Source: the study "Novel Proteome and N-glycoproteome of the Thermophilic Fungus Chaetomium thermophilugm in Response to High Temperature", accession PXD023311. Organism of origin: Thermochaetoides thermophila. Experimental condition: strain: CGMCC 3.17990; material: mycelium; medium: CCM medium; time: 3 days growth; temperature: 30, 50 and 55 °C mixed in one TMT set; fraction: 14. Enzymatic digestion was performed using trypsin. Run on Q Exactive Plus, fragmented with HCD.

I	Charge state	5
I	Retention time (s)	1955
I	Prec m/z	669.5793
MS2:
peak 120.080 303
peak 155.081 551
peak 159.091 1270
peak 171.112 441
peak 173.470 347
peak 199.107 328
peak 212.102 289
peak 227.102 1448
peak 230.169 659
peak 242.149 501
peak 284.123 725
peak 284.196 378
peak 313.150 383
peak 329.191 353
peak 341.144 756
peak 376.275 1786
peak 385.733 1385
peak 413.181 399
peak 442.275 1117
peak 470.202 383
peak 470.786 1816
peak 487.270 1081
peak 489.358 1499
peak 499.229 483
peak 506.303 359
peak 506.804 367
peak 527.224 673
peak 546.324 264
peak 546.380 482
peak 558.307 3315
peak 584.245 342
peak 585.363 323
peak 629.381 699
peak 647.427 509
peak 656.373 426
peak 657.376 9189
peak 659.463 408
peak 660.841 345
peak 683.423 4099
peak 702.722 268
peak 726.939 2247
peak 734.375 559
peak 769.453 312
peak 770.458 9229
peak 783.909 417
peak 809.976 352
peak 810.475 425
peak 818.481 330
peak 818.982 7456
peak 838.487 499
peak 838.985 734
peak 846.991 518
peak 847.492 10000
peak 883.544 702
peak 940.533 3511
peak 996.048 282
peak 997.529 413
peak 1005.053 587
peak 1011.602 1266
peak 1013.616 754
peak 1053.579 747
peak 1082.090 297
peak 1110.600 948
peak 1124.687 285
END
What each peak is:
| m/z | ion |
|---|---|
| 376.275 | y1 |
| 489.358 | y2 |
| 659.463 | y4 |
| 1013.616 | y7 |
| 585.363 | y8^2 |
| 683.423 | y10^2 |
| 726.939 | y11^2 |
| 818.982 | y13^2 |
| 546.324 | y13^3 |
| 847.492 | y14^2 |
| 940.533 | y15^2 |
| 1005.053 | y16^2 |
| 1053.579 | y17^2 |
| 702.722 | y17^3 |
| 1082.090 | y18^2 |
| 1110.600 | y19^2 |
| 487.270 | b3 |
| 558.307 | b4 |
| 657.376 | b5 |
| 770.458 | b6 |
| 883.544 | b7 |
| 1011.602 | b9 |
| 1124.687 | b10 |
| 809.976 | y13-H2O^2 |
| 810.475 | y13-NH3^2 |
| 838.487 | y14-H2O^2 |
| 838.985 | y14-NH3^2 |
| 996.048 | y16-H2O^2 |
| 629.381 | a5 |
| 155.081 | GP internal |
| 171.112 | AV internal |
| 199.107 | PE-CO internal |
| 212.102 | GGP internal |
| 227.102 | PE internal |
| 242.149 | LGA internal |
| 284.123 | GPE internal |
| 284.196 | AVL internal |
| 341.144 | GGPE internal |
| 413.181 | PEW internal |
| 470.202 | GPEW internal |
| 159.091 | imm W |
| 230.169 | intact tag |
Peptide matches:
1. (tmt)-AADAVLLGAIGGPEWGPSSPVRPEQGLLK(tmt): 99%
Modified residues: a TMT 6/10/11-plex tag on the N-terminus and a TMT 6/10/11-plex tag on K29; Precursor error: -3.1 ppm; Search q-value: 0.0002; Protein: 3-isopropylmalate dehydrogenase (CTHT_0023800, G0S522); Location: 855-883; Measured neutral mass: 3342.860 Da